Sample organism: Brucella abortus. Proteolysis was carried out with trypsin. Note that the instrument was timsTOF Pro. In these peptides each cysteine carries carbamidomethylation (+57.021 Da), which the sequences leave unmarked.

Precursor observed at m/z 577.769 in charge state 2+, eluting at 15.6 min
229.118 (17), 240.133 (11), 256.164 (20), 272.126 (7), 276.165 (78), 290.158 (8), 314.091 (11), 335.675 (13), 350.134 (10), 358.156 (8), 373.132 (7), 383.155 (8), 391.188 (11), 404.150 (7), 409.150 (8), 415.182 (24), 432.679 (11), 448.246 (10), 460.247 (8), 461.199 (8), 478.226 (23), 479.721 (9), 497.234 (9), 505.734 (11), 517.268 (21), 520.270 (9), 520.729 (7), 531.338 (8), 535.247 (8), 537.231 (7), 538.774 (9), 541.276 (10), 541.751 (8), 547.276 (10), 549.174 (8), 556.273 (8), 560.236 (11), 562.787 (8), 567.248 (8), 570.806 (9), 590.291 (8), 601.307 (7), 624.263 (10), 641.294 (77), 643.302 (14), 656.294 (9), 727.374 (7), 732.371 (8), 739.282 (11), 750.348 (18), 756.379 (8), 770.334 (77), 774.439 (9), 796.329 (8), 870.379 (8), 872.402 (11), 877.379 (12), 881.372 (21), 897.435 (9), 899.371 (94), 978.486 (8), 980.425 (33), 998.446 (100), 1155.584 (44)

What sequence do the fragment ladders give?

A precursor at m/z 577.769 with charge 2+ means a neutral mass of 1153.523 Da.

The y ladder begins at 19.018 (water plus a proton) and is read from the C-terminus:
y2 276.165: +257.147 = a gap that may be E + K, or R + T (this step gives no order)
y3 391.188: +115.023 = a mass that would fit D
y4 478.226: +87.038 = S
y5 641.294: +163.068 = Y
y6 770.334: +129.040 = E
y7 899.371: +129.037 = E
y8 998.446: +99.075 = V
Going from the last y ion to the whole peptide (MH+): 156.08 = a gap that may be R, or G + V (this step gives no order)

With a proton (1.007) as the starting point, the b ladder from the N-terminus reads:
b(n) 256.164: +255.157 = a gap that may be R + V (this step gives no order)
b(n) 980.425: +724.261 = an open gap
Remainder from the last b ion to MH+ minus water: 156.10 = R

Given the precursor mass, the b ion at 980.425 and the y ion at 276.165 break bonds that are 101.05 apart: T

From these steps alone: {156.08}VEEYS{115.023}TR.

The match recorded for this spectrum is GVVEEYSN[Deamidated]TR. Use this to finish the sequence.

The gap of 156.08 is GV, calculated 156.090.
The gap of 115.023 is N[Deamidated], calculated 115.027.
Whole peptide: calculated 1153.525 Da, measured 1153.523.

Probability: 99%
Interpreted peaks: 276.165 -> y2 | 391.188 -> y3 | 478.226 -> y4 | 641.294 -> y5 | 770.334 -> y6 | 899.371 -> y7 | 998.446 -> y8 | 256.164 -> b3 | 980.425 -> b9 | 461.199 -> y4-17 | 624.263 -> y5-17 | 881.372 -> y7-18 | 229.118 -> int(VE)